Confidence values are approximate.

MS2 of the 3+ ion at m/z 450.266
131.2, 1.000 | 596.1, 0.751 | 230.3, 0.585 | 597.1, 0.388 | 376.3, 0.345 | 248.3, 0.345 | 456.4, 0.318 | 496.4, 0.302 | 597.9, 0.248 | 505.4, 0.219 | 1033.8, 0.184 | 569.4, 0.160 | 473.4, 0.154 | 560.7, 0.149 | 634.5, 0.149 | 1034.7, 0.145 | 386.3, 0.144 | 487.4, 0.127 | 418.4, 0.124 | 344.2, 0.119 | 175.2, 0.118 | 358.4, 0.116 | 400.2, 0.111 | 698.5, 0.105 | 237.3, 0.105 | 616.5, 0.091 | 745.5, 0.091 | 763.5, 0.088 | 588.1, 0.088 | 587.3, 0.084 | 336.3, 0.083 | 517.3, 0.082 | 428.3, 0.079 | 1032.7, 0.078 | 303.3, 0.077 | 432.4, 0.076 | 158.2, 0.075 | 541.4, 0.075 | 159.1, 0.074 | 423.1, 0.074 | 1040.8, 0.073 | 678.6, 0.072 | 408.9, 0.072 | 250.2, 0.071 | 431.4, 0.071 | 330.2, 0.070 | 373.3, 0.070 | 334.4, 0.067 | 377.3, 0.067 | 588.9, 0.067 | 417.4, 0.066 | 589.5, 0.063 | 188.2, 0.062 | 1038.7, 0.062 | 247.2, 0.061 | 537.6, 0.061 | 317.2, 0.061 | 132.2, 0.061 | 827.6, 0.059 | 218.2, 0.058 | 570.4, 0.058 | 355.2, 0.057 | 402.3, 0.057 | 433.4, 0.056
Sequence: [+229.1629]-SRLEEEK[+229.1629] (confidence 0.35); else [+229.1629]-SRIEEEK[+229.1629] (confidence 0.35); else [+229.1629]-RSLEEEK[+229.1629] (confidence 0.25)
Observed mass: 1347.776 Da
Fragment matches, taking the likeliest candidate: 237.3: b2²⁺, 317.2: b1, 358.4: b4²⁺ or y1-H2O, 376.3: y1, 377.3: y1 isotope, 423.1: b5²⁺, 456.4: b2-NH3, 473.4: b2, 487.4: b6²⁺ or y2-H2O, 505.4: y2, 569.4: b3-NH3, 570.4: b3-NH3 isotope, 616.5: y3-H2O, 634.5: y3, 698.5: b4-NH3, 745.5: y4-H2O, 763.5: y4, 827.6: b5-NH3, 1032.7: y6

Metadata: The sample under study is from Homo sapiens. Cleavage enzyme: trypsin. How were the spectra acquired? On Orbitrap Fusion, using HCD. Fragments were measured at unit resolution, so match them within 0.5 m/z.